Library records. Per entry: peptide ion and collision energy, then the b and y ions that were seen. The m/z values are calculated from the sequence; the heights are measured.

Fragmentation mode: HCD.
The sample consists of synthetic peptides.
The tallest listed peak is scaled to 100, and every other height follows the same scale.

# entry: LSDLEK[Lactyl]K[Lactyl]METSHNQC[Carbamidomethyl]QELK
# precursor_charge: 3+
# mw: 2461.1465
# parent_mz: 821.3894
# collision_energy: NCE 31
M/Z        INTENSITY  label
147.113    46         y1+
201.123    81         b2+
260.197    36         y2+
316.150    100        b3+
429.234    25         b4+
758.393    16         b6+
829.391    3          b13++
1037.464   29         b16++
1056.489   12         y8+
1089.550   19         b8+
END

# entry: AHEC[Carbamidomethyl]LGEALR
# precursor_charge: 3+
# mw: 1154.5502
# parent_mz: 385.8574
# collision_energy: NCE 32
M/Z        INTENSITY  label
169.577    1          b3++
175.119    53         y1+
180.124    1          y3++
209.103    33         b2+
244.645    1          y4++
249.592    3          b4++
273.156    2          y5++
288.203    32         y2+
334.645    2          b6++
338.146    31         b3+
359.240    84         y3+
488.283    61         y4+
491.227    1          b9++
498.177    82         b4+
545.304    100        y5+
611.261    9          b5+
658.388    6          y6+
668.282    20         b6+
797.325    3          b7+
END

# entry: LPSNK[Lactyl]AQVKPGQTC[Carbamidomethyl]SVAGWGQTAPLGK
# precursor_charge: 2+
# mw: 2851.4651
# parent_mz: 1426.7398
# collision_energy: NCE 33
M/Z        INTENSITY  label
204.134    28         y2+
414.271    100        y4+
485.308    27         y5+
586.356    18         y6+
683.372    18         b6+
771.436    24         y8+
811.431    21         b7+
910.499    25         b8+
1014.537   15         y10+
1038.594   13         b9+
END

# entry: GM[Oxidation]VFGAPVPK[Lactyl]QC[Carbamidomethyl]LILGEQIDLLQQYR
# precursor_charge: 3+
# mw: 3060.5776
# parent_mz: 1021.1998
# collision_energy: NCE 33
M/Z        INTENSITY  label
175.119    66         y1+
205.064    38         b2+
304.133    25         b3+
338.182    38         y2+
466.241    34         y3+
468.251    24         y7++
579.260    30         b6+
594.299    66         y4+
707.383    71         y5+
775.381    49         b8+
820.468    94         y6+
935.495    76         y7+
1048.579   47         y8+
1072.550   14         b10+
1176.637   41         y9+
1305.680   26         y10+
1362.701   100        y11+
1475.785   86         y12+
1588.869   43         y13+
END

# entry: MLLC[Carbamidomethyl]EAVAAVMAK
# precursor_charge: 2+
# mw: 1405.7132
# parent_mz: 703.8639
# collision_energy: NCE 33
M/Z        INTENSITY  label
147.113    10         y1+
218.150    13         y2+
245.132    100        b2+
349.190    29         y3+
358.216    18         b3+
448.259    18         y4+
518.247    3          b4+
519.296    19         y5+
525.260    10         y10++
581.802    1          y11++
590.333    42         y6+
647.289    1          b5+
689.401    29         y7+
718.326    2          b6+
760.439    44         y8+
817.395    1          b7+
888.432    1          b8+
889.481    48         y9+
959.469    2          b9+
1049.512   64         y10+
1162.596   37         y11+
1275.680   3          y12+
END

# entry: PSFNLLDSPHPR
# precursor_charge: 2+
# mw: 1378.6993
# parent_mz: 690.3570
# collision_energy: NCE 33
M/Z        INTENSITY  label
175.119    29         y1+
185.092    70         b2+
272.172    47         y2+
332.160    9          b3+
409.231    5          y3+
446.203    32         b4+
506.283    30         y4+
559.287    16         b5+
593.315    100        y5+
598.315    7          y10++
603.301    6          b11++
641.831    10         y11++
672.372    7          b6+
708.342    75         y6+
787.398    13         b7+
821.426    97         y7+
874.430    5          b8+
934.510    38         y8+
1048.553   45         y9+
1108.542   7          b10+
1195.622   31         y10+
1282.654   38         y11+
END

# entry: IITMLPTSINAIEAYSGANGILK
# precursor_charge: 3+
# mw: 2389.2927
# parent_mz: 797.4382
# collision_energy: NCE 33
M/Z        INTENSITY  label
147.113    21         y1+
187.144    3          y3++
227.175    45         b2+
260.197    21         y2+
328.223    46         b3+
373.281    4          y3+
430.302    17         y4+
459.264    54         b4+
544.345    24         y5+
572.348    31         b5+
615.382    13         y6+
669.400    7          b6+
672.404    65         y7+
759.436    100        y8+
857.480    6          b8+
909.983    10         y18++
922.499    71         y9+
970.564    3          b9+
993.536    61         y10+
1084.607   5          b10+
1122.579   91         y11+
1155.644   27         b11+
1235.663   28         y12+
1306.700   13         y13+
1420.743   18         y14+
1533.827   2          y15+
1620.859   5          y16+
1818.960   3          y18+
END

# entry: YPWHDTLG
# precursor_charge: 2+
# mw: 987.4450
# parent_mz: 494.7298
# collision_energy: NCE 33
M/Z        INTENSITY  label
189.123    76         y2+
261.123    36         b2+
350.148    49         b5++
400.672    67         b6++
413.198    52         y7++
447.203    9          b3+
457.214    49         b7++
542.257    50         y5+
584.262    23         b4+
699.289    56         b5+
800.336    100        b6+
825.389    49         y7+
END

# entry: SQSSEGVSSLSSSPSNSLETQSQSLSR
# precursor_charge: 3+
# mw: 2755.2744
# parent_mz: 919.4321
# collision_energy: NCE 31
M/Z        INTENSITY  label
175.119    29         y1+
216.098    55         b2+
262.151    49         y2+
303.130    18         b3+
375.235    24         y3+
390.162    7          b4+
403.212    1          y7++
453.736    1          y8++
462.267    38         y4+
518.257    2          y9++
519.205    9          b5+
576.226    3          b6+
590.326    33         y5+
675.294    22         b7+
677.358    79         y6+
762.326    13         b8+
767.379    35         y14++
805.416    53         y7+
810.895    18         y15++
849.358    8          b9+
854.411    9          y16++
897.927    2          y17++
906.464    100        y8+
962.443    12         b10+
1035.506   82         y9+
1041.501   1          y20++
1049.475   7          b11+
1136.507   6          b12+
1148.591   33         y10+
1223.539   5          b13+
1227.583   1          y24++
1235.623   14         y11+
1349.666   10         y12+
1407.623   1          b15+
1436.698   7          y13+
1533.750   14         y14+
1608.698   2          b17+
1620.782   1          y15+
END

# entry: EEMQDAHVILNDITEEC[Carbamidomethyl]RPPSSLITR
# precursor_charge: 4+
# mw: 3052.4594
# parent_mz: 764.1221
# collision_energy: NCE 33
M/Z        INTENSITY  label
175.119    40         y1+
259.092    11         b2+
593.822    21         y10++
658.343    23         y11++
722.864    24         y12++
773.388    100        y13++
829.930    30         y14++
870.504    11         y8+
887.444    21         y15++
932.465    13         y24+++
944.465    32         y16++
1001.007   26         y17++
1057.549   22         y18++
1107.083   14         y19++
1186.636   14         y10+
END

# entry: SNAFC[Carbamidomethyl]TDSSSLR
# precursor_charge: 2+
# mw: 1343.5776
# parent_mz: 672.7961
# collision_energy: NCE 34
M/Z        INTENSITY  label
175.119    100        y1+
202.082    14         b2+
288.203    15         y2+
375.235    14         y3+
462.267    78         y4+
681.266    11         b6+
925.404    11         y8+
END

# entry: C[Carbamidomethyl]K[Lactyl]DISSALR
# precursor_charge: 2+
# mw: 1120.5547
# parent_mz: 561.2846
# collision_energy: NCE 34
M/Z        INTENSITY  label
175.119    18         y1+
288.203    4          y2+
359.240    4          y3+
446.272    11         y4+
481.269    1          y8++
533.304    55         y5+
646.388    33         y6+
761.415    100        y7+
961.531    14         y8+
END